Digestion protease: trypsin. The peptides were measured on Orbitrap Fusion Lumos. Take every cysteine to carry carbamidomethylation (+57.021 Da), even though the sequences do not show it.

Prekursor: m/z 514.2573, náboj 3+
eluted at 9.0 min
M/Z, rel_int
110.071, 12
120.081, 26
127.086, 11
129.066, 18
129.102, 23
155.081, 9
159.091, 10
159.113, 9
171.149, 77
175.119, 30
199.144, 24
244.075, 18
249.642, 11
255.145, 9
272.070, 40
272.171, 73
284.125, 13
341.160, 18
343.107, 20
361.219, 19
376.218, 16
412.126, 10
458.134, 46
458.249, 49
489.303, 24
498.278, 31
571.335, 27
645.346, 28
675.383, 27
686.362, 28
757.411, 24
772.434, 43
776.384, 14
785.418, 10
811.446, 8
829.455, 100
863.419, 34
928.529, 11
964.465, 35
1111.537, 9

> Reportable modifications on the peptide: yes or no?
None.

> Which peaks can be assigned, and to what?
175.12: y1
361.22: y3
498.28: y4
249.64: y4++
645.35: y5
776.38: y6
863.42: y7
964.47: y8
1111.54: y9
110.07: imm. H
120.08: imm. F

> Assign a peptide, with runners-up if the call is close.
#1 KDSVFTSMFHSVR (confidence 0.99)

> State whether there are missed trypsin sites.
1, on the C-terminal side of K1.

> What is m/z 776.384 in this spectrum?
The peak at m/z 776.384 is y6: the last 6 residues (MFHSVR), charge 1+.

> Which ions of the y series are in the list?
y1, y3, y4, y5, y6, y7, y8 and y9.